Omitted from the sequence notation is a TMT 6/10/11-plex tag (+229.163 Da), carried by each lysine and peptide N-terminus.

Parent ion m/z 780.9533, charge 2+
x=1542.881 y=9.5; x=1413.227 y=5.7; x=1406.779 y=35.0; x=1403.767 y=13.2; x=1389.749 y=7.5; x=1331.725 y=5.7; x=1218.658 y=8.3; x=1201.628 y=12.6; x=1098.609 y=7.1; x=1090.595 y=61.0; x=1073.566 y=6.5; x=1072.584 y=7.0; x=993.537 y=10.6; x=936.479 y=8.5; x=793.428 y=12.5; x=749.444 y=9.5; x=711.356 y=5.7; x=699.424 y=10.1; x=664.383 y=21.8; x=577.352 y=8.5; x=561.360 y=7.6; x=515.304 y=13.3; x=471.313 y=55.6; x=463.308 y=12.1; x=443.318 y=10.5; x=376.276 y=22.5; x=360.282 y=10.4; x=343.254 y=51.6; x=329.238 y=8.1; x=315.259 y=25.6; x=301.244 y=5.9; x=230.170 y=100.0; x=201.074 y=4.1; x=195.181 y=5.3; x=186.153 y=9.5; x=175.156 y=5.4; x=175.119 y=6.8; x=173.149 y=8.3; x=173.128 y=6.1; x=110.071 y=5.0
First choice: LQPSLESNSK (confidence 0.99)
Modified residues: only the fixed ones; Theoretical neutral mass: 1559.8925 Da; Mass error: -0.3 ppm; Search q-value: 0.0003
What each peak is: 230.170 cleaved tag, 315.259 a1, 343.254 b1, 376.276 y1, 443.318 a2, 463.308 y2, 471.313 b2, 577.352 y3, 664.383 y4, 793.428 y5, 993.537 y7, 1072.584 y8-H2O, 1073.566 y8-NH3, 1090.595 y8, 1098.609 b8, 1201.628 y9-NH3, 1218.658 y9

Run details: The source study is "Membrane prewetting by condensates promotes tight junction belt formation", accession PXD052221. organism=Canis lupus familiaris. The sample: strain: MDCK-II. enzyme=trypsin. Mass spectrometer used: Orbitrap Fusion Lumos.